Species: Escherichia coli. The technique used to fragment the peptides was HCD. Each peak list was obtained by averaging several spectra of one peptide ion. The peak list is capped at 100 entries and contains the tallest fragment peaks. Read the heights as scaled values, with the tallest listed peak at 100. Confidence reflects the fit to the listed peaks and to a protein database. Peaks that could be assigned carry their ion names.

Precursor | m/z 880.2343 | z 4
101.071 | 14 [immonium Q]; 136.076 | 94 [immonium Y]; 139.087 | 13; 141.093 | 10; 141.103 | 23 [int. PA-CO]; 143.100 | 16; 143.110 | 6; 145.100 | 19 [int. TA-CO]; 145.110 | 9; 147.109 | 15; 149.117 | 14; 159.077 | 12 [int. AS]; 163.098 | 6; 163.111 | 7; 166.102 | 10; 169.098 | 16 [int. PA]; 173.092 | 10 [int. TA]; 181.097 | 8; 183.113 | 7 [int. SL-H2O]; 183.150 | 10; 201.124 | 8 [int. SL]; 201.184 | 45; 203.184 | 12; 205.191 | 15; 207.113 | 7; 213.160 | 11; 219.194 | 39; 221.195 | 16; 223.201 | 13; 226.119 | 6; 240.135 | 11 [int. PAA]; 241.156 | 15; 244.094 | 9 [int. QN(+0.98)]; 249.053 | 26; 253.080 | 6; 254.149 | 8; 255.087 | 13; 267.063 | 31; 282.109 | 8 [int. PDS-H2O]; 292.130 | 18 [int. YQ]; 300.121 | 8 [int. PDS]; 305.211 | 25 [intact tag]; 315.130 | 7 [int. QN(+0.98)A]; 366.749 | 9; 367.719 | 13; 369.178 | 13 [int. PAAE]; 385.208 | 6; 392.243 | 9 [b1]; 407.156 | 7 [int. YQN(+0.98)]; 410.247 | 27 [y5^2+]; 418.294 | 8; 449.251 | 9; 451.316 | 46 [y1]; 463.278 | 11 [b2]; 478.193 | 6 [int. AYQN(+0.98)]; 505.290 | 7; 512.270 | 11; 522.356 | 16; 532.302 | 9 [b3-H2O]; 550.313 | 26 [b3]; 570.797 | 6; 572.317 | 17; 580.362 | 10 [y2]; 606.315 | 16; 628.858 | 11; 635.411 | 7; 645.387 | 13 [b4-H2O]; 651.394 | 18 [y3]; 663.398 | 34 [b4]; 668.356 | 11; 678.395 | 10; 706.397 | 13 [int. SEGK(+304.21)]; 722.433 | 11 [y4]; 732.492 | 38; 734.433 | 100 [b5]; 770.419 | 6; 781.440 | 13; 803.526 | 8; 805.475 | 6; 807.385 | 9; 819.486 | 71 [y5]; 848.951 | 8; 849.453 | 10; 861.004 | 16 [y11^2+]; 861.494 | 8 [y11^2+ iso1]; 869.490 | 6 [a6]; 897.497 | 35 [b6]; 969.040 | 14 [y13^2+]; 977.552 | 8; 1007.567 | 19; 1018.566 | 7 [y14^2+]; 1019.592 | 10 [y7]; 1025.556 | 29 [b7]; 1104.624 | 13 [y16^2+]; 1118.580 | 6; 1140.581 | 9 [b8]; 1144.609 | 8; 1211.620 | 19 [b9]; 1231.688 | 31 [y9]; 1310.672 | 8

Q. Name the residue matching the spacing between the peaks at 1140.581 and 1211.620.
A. The two peaks differ by 71.039; this matches alanine (A), residue mass 71.037.

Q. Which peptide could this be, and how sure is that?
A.
1) (+304.21)-SASLAYQN(+0.98)AVTAVSEGK(+304.21)PDSIPAAEK(+304.21) [very strong]

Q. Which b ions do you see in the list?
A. b1, b2, b3, b4, b5, b6, b7, b8 and b9.

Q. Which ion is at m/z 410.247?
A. Peak at m/z 410.247, assigned y5^2+: the last 5 residues (PAAEK), charge 2+.

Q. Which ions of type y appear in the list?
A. y1, y2, y3, y4, y5, y7, y9, y11, y13, y14 and y16.

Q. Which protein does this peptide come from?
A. Ancillary SecYEG translocon subunit (yfgM, P76576), residues 52 to 77.